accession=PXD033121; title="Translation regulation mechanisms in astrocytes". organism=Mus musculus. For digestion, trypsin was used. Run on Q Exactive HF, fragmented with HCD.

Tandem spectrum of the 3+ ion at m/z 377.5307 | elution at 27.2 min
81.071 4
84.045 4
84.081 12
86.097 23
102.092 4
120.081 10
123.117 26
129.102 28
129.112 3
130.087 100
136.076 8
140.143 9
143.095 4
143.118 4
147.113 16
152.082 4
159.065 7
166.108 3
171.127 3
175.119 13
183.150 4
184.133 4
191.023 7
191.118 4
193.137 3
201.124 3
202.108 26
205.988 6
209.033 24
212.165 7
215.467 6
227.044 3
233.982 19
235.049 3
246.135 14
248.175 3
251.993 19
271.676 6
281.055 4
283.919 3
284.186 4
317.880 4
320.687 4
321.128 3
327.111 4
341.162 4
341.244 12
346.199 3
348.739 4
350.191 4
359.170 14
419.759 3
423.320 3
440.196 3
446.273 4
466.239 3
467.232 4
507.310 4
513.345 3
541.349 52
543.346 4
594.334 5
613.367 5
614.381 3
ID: (ac)-HM(ox)LPSGFRK
Estimated confidence: leaning
Could also be: (ac)-H(ox)MLPSGFRK, doubtful
Positional isomers that this scan does not fully resolve.
From protein: Large ribosomal subunit protein eL32 (Rpl32, P62911); Observed mass: 1129.570 Da
Interpreted peaks (top candidate):
- y_1, 147.113
- y_4, 507.310
- y_5, 594.334
- y_6^2, 346.199
- b_2, 327.111
- b_3, 440.196
- b_6^2, 341.162
- y_1-18, 129.102
- y_1-17, 130.087
- a_1, 152.082
- immonium K-17, 84.081
- immonium L/I, 86.097
- immonium F, 120.081
- immonium R, 129.112